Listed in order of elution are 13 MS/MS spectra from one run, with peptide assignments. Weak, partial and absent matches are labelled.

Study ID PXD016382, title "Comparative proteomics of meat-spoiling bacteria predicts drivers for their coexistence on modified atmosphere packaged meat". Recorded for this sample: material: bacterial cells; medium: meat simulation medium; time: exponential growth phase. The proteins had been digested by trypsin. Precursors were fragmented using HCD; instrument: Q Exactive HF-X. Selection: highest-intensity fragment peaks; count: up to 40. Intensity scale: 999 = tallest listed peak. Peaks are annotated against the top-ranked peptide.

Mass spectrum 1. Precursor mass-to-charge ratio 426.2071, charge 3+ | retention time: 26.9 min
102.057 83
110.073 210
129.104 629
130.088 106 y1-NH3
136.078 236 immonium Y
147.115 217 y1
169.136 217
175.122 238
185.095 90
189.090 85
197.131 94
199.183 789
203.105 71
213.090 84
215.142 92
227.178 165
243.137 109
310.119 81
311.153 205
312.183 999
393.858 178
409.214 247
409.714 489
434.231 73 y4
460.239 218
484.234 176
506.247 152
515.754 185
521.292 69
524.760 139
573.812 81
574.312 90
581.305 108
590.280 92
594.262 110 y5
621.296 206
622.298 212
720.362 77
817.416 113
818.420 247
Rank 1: VKYYEC[+57.0215]DATK (good, 90%)
Molecular formula: C56H85N13O19S
Theoretical neutral mass: 1275.5805 Da
Bonds covered: 3 of 9
Residues the ladder does not order: V1-E5, D7-T9

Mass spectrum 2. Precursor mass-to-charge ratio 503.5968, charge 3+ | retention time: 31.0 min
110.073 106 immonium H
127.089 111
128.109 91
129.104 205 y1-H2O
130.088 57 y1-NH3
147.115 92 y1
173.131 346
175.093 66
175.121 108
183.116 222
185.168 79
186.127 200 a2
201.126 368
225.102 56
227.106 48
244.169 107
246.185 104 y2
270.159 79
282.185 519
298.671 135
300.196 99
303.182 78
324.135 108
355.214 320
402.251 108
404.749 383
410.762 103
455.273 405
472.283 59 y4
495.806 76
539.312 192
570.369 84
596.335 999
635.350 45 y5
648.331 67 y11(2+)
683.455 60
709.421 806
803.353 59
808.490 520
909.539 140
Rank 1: NVSHALHDYPEVK (good, 90%)
Molecular formula: C67H101N19O21
Theoretical neutral mass: 1507.7419 Da
Bonds covered: 5 of 12
Residues the ladder does not order: N1-V2, S3-D8, P10-E11

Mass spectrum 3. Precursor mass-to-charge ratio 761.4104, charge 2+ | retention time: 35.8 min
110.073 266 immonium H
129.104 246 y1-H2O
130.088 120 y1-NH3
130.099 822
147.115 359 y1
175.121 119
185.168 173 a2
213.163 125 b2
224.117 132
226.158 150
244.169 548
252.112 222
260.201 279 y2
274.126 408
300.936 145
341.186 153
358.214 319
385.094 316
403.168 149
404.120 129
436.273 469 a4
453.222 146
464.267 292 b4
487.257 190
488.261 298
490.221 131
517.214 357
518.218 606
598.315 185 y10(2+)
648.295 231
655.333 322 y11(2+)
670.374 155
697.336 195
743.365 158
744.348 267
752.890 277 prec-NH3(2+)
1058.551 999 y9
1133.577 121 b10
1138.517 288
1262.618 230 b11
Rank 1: VINHPEQVTDELK (good, 90%)
Molecular formula: C66H108N18O23
Theoretical neutral mass: 1520.7835 Da
Bonds covered: 6 of 12
Residues the ladder does not order: V1-I2, P5-D10

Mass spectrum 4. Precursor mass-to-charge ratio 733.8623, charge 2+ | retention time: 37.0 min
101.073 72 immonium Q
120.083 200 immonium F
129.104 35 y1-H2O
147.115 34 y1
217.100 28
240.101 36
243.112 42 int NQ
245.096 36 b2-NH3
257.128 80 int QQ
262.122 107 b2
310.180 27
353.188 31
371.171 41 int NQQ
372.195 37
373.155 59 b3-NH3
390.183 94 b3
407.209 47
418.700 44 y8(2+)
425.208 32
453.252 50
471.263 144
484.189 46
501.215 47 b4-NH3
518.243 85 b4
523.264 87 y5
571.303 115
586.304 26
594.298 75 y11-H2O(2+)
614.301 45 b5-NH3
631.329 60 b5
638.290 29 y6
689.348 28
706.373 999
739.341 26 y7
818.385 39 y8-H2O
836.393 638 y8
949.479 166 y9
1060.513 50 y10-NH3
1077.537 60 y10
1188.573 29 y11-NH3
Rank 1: FNQQLPTDGSTMK (firm, 99%)
Molecular formula: C62H99N17O22S
Theoretical neutral mass: 1465.6871 Da
Bonds covered: 8 of 12
Residues the ladder does not order: F1-N2, G9-M12

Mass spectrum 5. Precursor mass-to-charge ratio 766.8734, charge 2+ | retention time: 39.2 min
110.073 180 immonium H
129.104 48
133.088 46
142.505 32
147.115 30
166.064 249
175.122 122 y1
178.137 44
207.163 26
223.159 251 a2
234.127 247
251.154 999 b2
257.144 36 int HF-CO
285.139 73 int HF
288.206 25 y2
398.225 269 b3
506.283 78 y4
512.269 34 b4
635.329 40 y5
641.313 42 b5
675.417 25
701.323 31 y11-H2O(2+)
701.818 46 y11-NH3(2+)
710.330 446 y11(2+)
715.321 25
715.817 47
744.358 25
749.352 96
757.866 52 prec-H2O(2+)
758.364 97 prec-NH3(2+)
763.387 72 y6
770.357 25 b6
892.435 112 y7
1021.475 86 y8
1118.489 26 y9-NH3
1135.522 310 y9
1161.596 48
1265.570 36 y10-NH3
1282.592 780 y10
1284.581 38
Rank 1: LHFNEEQESMIR (firm, 99%)
Molecular formula: C65H101N19O22S
Theoretical neutral mass: 1531.7089 Da
Bonds covered: 10 of 11
Residues the ladder does not order: S9-M10

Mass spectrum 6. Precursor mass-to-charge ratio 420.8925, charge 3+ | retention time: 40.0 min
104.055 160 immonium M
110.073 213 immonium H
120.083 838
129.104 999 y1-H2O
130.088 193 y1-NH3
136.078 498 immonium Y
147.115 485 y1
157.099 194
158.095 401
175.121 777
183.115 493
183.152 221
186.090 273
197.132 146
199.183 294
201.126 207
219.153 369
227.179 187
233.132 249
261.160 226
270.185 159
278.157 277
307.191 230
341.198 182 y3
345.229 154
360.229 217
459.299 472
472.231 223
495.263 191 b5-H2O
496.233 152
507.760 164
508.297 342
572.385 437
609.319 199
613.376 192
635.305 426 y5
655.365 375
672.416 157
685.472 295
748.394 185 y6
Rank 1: QVDGIIYMGHK (firm, 99%)
Molecular formula: C56H89N15O16S
Theoretical neutral mass: 1259.6332 Da
Bonds covered: 4 of 10
Residues the ladder does not order: Q1-I5, Y7-M8, G9-H10
Apparently also in the isolation window: GVIIVVNK (2+), giving b2 157.10, y2 261.16, b3 270.19, y3 360.23, y4 459.30, y5 572.39, y6 685.47

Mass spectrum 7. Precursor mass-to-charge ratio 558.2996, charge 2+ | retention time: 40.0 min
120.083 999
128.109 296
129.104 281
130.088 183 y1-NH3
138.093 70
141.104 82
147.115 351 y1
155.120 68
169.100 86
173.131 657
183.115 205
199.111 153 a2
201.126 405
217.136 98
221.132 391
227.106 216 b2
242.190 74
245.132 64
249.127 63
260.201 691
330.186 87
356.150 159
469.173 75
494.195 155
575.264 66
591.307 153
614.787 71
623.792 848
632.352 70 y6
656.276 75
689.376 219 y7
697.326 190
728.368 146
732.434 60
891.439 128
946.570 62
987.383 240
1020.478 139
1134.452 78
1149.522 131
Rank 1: EPSLGPTMGVK (good, 90%)
Molecular formula: C48H82N12O16S
Theoretical neutral mass: 1114.5692 Da
Bonds covered: 4 of 10
Residues the ladder does not order: E1-P2, S3-L4, P6-V10

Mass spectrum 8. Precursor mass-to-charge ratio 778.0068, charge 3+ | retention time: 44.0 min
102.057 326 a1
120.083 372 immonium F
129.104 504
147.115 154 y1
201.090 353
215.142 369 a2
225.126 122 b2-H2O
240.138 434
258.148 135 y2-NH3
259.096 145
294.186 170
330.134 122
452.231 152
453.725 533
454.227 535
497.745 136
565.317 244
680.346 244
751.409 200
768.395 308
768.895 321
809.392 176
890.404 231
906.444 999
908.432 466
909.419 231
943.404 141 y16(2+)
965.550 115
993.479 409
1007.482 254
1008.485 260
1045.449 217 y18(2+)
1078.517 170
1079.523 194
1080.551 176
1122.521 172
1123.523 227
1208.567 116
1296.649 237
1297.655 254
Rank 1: ELGFDYNSHMSSMEDSQVQK (tentative, 60%)

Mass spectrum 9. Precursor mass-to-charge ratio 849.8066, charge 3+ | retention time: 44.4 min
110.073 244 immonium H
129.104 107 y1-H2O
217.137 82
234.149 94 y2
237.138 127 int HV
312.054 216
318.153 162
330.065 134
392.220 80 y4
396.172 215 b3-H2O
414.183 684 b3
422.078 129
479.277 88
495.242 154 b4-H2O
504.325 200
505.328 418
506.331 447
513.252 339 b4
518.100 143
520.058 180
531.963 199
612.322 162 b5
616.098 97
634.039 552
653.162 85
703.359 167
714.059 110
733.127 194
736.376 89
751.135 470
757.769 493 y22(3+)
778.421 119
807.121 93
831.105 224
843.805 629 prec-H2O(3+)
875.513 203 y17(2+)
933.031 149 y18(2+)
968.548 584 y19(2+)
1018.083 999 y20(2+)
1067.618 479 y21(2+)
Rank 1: EFHVVADTGIHARPATLLVQSASK (good, 90%)
Molecular formula: C113H183N33O34
Theoretical neutral mass: 2546.3605 Da
Bonds covered: 8 of 23
Residues the ladder does not order: E1-F2, T8-Q20, S21-A22, S23-K24

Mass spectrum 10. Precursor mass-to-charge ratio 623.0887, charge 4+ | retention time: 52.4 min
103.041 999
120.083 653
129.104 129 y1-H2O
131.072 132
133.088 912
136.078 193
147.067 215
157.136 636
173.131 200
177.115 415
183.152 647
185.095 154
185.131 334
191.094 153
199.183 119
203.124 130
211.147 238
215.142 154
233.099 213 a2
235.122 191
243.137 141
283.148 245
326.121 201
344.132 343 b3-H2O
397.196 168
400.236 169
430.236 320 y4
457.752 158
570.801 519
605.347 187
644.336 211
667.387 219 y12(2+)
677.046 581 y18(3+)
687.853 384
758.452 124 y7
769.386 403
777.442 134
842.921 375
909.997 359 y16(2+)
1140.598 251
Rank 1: EMTVPIEEVQPHDLLSIKPGEK (tentative, 60%)

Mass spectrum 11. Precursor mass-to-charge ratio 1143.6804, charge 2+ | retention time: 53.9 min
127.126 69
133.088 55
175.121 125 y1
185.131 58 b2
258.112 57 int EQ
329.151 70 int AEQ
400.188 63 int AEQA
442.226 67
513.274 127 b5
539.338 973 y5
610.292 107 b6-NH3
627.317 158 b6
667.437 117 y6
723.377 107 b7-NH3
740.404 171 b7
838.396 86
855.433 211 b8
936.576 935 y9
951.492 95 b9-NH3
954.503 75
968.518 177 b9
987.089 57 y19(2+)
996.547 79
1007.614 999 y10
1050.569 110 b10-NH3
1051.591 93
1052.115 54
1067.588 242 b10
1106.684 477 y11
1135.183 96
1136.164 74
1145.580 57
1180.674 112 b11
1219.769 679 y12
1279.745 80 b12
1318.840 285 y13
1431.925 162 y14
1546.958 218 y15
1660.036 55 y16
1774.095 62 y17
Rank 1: LAEQANLDLVLVAPTAKPPVAR (firm, 99%)
Molecular formula: C103H176N28O30
Theoretical neutral mass: 2285.3107 Da
Bonds covered: 14 of 21
Residues the ladder does not order: L1-A2, Q4-A5, P14-A16, P18-A21

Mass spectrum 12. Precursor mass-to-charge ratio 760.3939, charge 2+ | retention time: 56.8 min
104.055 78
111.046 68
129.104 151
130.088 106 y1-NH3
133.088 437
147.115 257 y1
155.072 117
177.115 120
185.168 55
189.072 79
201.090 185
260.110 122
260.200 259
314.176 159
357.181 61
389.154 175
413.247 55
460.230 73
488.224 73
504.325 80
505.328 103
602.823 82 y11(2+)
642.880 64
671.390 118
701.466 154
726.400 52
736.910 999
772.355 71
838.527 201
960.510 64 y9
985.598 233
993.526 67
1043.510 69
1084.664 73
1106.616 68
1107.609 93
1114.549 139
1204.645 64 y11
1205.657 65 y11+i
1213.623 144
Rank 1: VTDPFADLETLGNK (tentative, 60%)

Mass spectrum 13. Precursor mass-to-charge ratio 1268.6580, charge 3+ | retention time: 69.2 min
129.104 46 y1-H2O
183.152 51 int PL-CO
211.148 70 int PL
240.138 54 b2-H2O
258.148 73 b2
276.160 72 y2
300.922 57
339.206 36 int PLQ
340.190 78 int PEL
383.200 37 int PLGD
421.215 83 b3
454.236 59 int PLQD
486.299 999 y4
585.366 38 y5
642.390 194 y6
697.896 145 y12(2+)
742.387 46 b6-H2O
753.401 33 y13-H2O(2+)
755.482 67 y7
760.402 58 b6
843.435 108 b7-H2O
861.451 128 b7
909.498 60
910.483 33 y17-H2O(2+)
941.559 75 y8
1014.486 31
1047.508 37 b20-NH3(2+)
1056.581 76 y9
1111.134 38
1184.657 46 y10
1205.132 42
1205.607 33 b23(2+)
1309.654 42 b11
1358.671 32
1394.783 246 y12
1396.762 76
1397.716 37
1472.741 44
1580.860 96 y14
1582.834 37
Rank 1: EKYPELTPFGFSPLGDSTGSLGEPLQDWLGVPLEK (good, 90%)
Molecular formula: C176H263N39O55
Theoretical neutral mass: 3802.8982 Da
Bonds covered: 15 of 34
Residues the ladder does not order: E1-K2, P4-L6, P8-F11, S12-L21, G22-E23, P24-L25, P32-L33, E34-K35